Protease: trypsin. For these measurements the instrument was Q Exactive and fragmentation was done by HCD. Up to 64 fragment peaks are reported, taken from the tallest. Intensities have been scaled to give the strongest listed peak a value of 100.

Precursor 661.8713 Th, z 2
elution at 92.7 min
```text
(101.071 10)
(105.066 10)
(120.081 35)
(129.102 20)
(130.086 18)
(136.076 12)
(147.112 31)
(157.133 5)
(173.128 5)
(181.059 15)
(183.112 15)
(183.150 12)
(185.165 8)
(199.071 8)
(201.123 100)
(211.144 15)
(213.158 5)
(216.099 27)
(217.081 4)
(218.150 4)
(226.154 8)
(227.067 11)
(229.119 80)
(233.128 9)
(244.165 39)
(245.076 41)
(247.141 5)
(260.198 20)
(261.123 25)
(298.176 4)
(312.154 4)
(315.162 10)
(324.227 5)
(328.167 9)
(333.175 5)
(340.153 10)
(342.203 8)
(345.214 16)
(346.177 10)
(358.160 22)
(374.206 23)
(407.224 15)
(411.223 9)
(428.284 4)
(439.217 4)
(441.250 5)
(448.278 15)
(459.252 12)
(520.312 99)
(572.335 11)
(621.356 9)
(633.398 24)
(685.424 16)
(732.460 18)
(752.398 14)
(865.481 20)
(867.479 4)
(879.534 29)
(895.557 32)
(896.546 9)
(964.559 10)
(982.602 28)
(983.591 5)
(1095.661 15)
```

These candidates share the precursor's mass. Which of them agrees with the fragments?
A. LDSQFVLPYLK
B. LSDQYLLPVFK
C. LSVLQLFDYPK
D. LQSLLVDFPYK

Result: A, LDSQFVLPYLK. The matched b and y ions number 7 for A, 3 for B, 4 for C and 3 for D.

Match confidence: firm
Peaks accounted for:
ion	m/z
y1 +K	147.112
y2 +L	260.198
y4 +PY	520.312
y5 +L	633.398
y6 +V	732.460
y7 +F	879.534
b2 +LD	229.119
y1-H2O	129.102
y1-NH3	130.086
a2	201.123
internal-LP-CO	183.150
internal-VL-CO	185.165
internal-LP	211.144
internal-VL	213.158
internal-SQ	216.099
internal-PY-CO	233.128
internal-PY	261.123
internal-LPY	374.206
imm Q	101.071
imm F	120.081
imm Y	136.076